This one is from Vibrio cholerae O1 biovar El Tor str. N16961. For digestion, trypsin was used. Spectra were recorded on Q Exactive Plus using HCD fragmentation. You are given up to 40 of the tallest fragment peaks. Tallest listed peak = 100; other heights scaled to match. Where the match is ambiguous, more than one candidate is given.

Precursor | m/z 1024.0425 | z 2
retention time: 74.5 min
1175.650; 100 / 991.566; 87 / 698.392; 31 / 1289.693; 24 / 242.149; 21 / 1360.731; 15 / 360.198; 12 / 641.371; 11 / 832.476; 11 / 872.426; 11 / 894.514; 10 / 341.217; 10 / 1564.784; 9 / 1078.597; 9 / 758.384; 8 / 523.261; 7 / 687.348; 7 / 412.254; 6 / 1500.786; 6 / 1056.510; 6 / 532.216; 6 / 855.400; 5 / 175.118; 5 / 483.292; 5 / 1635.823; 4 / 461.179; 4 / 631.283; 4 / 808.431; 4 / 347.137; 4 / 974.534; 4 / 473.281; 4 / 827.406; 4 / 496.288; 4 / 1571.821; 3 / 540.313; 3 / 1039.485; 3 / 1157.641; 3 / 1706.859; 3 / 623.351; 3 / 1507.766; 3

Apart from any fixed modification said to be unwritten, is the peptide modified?
The answer is yes: oxidation on M7.

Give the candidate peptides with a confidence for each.
LQVAAGM(+15.99)ANPSPPVGPALGQR (0.99)

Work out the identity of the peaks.
y1 (175.118) | y3 (360.198) | y4 (473.281) | y6 (641.371) | y7 (698.392) | y9 (894.514) | y10 (991.566) | y10++ (496.288) | y11 (1078.597) | y12 (1175.650) | y13 (1289.693) | y14 (1360.731) | y15 (1507.766) | y16 (1564.784) | y17 (1635.823) | y18 (1706.859) | b2 (242.149) | b3 (341.217) | b4 (412.254) | b5 (483.292) | b6 (540.313) | b7 (687.348) | b8 (758.384) | b9 (872.426) | b11 (1056.510) | y10-NH3 (974.534) | y12-H2O (1157.641) | y16-CH4SO (1500.786) | y17-CH4SO (1571.821) | b7-CH4SO (623.351) | b9-CH4SO (808.431) | b9-NH3 (855.400) | b11-NH3 (1039.485) | int AAGM(+15.99) (347.137)

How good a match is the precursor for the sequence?
Since the calculated m/z is 1024.0413, the error works out to +1.2 ppm.

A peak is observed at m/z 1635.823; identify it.
The peak at m/z 1635.823 is assigned to y17, which represents the last 17 residues (AGMANPSPPVGPALGQR), charge 1+.

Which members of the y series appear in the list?
y1, y3, y4, y6, y7, y9, y10, y11, y12, y13, y14, y15, y16, y17 and y18.

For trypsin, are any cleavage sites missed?
No missed sites.